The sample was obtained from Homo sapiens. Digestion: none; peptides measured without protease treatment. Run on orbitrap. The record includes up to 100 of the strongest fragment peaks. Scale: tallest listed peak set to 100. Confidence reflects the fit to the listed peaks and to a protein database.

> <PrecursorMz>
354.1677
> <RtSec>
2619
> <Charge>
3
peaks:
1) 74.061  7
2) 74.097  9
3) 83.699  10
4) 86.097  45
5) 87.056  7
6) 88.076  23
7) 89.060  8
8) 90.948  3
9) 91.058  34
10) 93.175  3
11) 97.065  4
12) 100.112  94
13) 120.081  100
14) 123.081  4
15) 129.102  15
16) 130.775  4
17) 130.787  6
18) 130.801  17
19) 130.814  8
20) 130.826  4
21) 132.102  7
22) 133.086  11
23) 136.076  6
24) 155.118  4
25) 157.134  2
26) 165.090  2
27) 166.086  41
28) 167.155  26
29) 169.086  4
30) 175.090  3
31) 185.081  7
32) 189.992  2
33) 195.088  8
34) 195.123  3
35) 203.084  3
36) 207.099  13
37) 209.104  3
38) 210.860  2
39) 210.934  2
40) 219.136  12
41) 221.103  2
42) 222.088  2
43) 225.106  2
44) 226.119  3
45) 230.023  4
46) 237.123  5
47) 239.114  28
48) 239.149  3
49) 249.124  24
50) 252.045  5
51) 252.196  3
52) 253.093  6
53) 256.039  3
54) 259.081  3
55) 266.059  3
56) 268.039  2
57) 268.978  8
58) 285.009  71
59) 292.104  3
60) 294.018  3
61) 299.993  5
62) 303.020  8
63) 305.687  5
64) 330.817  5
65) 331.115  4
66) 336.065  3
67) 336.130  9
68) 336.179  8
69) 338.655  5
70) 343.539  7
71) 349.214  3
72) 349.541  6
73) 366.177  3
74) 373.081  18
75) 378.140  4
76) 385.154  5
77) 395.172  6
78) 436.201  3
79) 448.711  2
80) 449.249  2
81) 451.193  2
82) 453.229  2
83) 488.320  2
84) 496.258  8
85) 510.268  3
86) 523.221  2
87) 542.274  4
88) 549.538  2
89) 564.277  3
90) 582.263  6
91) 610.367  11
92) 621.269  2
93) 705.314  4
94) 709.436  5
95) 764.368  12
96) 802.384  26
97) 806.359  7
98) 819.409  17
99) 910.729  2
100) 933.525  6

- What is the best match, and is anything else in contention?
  {"THDPNKMAF": 0.99}

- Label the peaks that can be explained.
  74.06 a1, 87.06 Imm-N, 120.08 Imm-F, 166.09 y1, 221.10 b2-H2O, 237.12 y2, 239.11 b2, 336.13 b3-H2O, 338.66 b6-NH3^2, 451.19 b4, 496.26 y4, 542.27 internal-PNKMA, 806.36 b7-H2O

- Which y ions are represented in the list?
  y1, y2 and y4.

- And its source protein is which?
  Zinc finger protein PLAGL1 (PLAGL1, Q9UM63), residues 83 to 91.

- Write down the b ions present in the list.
  b2 and b4.

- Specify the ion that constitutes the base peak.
  The peak at m/z 120.081 belongs to Imm-F, i.e. the immonium ion of phenylalanine.